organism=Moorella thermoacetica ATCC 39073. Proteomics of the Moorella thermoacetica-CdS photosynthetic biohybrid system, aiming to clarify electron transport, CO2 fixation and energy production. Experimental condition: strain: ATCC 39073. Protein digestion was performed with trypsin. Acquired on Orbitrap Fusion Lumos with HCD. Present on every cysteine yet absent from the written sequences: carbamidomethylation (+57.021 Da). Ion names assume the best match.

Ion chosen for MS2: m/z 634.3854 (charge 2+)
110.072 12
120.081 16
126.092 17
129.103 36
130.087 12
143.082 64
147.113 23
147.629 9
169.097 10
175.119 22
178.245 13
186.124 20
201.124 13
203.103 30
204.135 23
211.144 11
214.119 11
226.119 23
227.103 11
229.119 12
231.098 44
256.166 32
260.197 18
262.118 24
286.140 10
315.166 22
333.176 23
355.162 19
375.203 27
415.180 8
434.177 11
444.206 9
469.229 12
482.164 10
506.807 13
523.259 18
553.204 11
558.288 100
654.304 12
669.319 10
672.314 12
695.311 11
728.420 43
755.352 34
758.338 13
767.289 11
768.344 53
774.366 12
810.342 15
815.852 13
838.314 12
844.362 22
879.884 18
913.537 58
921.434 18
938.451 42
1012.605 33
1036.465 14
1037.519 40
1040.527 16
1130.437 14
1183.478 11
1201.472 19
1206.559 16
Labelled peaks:
- 147.113: y1 +K
- 260.197: y2 +L
- 728.420: y6
- 913.537: y8 +GK
- 1012.605: y9 +V
- 506.807: y9++
- 143.082: b2 +AA
- 256.166: b3 +I
- 129.103: y1-H2O
- 130.087: y1-NH3
- 469.229: int. PLEE
Possible identities:
1. AAIVGKPLEELK [50%]
2. AALVGKPLEELK [50%]